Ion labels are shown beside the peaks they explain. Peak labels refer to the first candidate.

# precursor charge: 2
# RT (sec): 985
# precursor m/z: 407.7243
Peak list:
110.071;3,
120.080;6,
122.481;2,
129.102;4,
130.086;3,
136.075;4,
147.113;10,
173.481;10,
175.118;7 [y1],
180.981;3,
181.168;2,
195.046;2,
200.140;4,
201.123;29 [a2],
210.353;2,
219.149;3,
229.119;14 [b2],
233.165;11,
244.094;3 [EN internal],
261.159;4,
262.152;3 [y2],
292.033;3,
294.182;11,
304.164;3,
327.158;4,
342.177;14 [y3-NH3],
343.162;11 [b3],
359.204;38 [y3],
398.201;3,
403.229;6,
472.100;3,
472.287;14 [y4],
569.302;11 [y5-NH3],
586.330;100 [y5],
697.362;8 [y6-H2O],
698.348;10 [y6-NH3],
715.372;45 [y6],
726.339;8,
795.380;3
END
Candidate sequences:
1. VENLPSR | 99%
PTMs: none
Chemical formula: C34H59N11O12
Precursor mass error: -0.5 ppm
Explained intensity: 72%
Bond coverage: 6 of 6
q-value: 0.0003
Protein's organism: Schizosaccharomyces japonicus
Order not shown by the fragments: none

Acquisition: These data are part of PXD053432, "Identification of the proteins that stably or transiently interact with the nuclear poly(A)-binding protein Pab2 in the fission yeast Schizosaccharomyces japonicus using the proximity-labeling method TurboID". The sample analysed here came from Schizosaccharomyces japonicus. The digestion used trypsin. Fragmentation was carried out by HCD, with Orbitrap Fusion as the instrument.